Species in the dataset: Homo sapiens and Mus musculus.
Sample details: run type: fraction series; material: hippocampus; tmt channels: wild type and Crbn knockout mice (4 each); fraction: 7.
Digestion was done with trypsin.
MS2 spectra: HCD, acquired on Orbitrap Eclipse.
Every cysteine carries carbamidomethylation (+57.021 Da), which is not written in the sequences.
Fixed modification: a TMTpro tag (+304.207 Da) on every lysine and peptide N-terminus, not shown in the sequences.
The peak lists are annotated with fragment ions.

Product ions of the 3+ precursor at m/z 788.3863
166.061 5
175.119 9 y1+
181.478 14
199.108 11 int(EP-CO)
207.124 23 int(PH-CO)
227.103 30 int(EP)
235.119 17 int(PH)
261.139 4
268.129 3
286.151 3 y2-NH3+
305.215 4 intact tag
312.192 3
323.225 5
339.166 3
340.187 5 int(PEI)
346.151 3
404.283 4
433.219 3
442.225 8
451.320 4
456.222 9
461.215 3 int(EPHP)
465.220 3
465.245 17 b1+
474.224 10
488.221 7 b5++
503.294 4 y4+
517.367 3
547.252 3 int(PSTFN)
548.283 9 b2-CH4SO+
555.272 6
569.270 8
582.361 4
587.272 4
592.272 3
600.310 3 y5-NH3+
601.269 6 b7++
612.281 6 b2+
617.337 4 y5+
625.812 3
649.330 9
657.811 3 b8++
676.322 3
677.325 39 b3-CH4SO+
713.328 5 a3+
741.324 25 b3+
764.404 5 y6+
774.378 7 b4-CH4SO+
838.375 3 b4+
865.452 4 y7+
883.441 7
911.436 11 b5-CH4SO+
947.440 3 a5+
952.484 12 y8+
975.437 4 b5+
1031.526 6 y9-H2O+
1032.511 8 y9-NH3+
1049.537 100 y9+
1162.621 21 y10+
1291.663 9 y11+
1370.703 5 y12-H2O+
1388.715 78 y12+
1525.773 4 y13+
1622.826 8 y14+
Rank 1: CM(+15.99)EPHPEIPSTFNSLQR
ID confidence: confident
Lower-ranked matches: n/a
Precursor error: +0.0 ppm
Matched intensity: 80%
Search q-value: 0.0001
Protein: ADP-ribosylhydrolase ARH3 (Adprs, Q8CG72)
Protein positions: 293-309
Organism: Mus musculus
Neutral mass: 2362.137 Da